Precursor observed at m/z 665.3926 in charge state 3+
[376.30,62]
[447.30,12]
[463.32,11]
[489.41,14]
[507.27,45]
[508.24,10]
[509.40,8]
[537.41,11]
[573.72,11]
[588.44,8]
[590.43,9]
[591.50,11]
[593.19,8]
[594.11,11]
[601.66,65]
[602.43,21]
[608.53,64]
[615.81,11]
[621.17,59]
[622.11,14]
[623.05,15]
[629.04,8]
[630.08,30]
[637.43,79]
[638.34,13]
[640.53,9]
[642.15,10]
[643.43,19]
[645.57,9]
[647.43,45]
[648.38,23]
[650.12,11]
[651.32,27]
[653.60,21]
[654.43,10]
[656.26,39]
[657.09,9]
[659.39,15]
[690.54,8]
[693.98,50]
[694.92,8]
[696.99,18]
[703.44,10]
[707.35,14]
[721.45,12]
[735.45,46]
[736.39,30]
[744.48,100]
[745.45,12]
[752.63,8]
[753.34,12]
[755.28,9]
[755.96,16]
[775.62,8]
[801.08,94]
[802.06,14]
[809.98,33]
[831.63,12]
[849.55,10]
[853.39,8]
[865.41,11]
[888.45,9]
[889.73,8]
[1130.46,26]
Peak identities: y1 (376.30), y2 (507.27), y3 (608.53), y4 (721.45), y6 (849.55), y10^2+ (630.08), b9^2+ (601.66), b11^2+ (693.98), b12^2+ (744.48), b13^2+ (809.98), y4-H2O (703.44), b12-H2O^2+ (735.45), y7^2+ or y2-H2O (489.41), b3 or b10^2+ (637.43), y2 M+1 (508.24)
Proposed sequence: [+229.1629]-YLMVPALQGALTMK[+229.1629] (99%)
Theoretical neutral mass: 1993.1510 Da | Precursor error: +2.5 ppm | Share of listed intensity explained: 44% | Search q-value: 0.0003 | Organism: Mus musculus | Precursor neutral mass: 1993.156 Da | Order not shown by the fragments: Y1-V4, P5-Q8

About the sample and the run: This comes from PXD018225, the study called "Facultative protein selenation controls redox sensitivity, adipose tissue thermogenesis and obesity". Origin (species): Mus musculus. Proteins were cut into peptides with trypsin. MS/MS on LTQ Orbitrap Velos, fragmentation by CID. Fragment masses are of low resolution, good to about 0.5 m/z.